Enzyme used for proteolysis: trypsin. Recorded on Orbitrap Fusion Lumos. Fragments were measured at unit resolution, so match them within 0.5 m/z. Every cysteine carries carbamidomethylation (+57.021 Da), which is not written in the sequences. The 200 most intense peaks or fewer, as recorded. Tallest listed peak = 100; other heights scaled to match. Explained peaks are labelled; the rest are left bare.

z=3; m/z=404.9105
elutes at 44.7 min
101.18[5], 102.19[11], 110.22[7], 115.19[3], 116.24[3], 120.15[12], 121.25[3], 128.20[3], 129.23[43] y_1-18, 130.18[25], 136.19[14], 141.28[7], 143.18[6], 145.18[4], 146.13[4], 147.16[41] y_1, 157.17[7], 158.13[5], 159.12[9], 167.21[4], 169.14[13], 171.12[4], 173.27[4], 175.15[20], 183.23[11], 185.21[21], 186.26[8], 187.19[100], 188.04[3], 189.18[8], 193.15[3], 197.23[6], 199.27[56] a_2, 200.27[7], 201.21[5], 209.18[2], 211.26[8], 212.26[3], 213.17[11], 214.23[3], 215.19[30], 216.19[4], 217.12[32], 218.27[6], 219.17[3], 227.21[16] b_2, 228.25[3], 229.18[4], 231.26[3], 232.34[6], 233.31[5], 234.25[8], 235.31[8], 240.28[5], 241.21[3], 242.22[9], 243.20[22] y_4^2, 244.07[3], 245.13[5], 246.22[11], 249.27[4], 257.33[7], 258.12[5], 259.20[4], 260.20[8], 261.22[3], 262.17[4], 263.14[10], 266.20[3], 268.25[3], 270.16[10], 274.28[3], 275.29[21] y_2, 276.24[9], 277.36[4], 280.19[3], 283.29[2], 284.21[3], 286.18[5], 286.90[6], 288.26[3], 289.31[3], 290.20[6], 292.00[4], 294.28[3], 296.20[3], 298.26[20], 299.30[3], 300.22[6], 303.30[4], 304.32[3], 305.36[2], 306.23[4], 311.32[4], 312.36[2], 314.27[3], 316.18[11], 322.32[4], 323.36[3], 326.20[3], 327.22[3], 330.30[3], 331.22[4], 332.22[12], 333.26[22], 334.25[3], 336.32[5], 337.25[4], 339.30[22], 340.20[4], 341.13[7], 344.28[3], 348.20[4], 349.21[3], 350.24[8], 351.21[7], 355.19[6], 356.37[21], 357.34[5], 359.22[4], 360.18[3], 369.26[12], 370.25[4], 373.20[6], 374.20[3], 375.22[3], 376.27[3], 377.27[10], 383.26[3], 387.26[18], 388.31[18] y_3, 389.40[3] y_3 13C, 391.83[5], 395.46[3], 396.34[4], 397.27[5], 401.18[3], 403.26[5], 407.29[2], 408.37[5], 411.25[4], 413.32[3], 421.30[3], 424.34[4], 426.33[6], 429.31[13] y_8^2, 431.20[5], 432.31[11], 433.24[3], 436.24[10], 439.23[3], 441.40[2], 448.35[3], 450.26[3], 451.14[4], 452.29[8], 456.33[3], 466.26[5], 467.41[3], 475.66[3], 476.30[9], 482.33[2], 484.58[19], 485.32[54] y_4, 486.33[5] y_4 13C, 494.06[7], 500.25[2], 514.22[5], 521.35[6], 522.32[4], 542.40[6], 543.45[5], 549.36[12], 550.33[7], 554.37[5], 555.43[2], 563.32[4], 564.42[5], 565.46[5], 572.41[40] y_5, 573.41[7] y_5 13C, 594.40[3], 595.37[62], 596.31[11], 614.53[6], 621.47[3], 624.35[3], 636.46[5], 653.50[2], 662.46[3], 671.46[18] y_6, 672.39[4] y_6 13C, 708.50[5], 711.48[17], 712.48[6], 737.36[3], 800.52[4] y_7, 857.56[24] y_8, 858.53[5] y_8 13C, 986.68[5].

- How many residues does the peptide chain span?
  11 residues.

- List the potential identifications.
  * LLEGEVSPLKK - high

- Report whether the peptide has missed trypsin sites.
  Number missed: 1, directly after K10.

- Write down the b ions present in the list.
  b2.

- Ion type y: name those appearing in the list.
  y1, y2, y3, y4, y5, y6, y7 and y8.